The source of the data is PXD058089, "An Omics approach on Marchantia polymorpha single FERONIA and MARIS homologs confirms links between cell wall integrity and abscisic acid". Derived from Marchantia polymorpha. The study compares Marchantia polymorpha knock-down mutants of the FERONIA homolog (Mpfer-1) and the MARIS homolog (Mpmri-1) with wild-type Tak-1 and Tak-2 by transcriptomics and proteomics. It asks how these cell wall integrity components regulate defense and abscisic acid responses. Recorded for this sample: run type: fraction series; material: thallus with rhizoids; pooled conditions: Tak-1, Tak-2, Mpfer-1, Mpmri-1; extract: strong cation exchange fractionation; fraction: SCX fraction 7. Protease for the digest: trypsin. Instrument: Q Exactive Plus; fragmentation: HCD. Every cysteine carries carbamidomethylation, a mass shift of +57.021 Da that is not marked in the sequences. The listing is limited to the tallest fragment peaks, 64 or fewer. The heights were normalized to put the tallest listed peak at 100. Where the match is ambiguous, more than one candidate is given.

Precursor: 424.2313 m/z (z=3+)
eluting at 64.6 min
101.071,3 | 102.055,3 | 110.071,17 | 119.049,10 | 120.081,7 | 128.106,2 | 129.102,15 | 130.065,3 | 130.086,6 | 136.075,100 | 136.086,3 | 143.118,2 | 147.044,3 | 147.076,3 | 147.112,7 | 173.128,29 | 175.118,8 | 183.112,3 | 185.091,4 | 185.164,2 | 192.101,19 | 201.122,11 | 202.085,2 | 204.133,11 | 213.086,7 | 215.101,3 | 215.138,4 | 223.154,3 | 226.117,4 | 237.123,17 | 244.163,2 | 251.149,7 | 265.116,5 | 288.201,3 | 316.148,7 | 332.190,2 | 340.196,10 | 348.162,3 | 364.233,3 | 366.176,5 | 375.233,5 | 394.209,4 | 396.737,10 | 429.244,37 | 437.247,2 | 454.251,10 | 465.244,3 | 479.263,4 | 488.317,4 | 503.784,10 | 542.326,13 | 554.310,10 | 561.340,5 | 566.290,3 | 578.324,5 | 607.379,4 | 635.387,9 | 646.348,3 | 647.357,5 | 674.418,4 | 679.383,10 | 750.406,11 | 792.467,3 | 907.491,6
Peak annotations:
136.075	Y immonium
429.244	y4
173.128	internal TV-CO
237.123	a2
110.071	H immonium
129.102	y1-H2O
542.326	y5
204.133	y2
201.122	internal TV
396.737	y7²⁺
340.196	y6²⁺
454.251	y8²⁺
554.310	y10²⁺
679.383	y6
503.784	y9²⁺
147.112	y1
251.149	internal LH
316.148	internal TVD
907.491	y8
130.086	y1-NH3
265.116	b2
366.176	internal DLH
226.117	internal PQ
364.233	internal LHL
465.244	internal VDLH
792.467	y7
183.112	internal TV-H2O
215.101	internal VD
223.154	internal LH-CO
101.071	Q immonium
332.190	y3
Peptide: YTVDLHLPQGK
Estimated confidence: 99%
Other possibilities: none
Mass error: +0.3 ppm
Explained intensity: 70%
Bonds covered: 10 of 10
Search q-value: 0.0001
Stretches of unproven order: none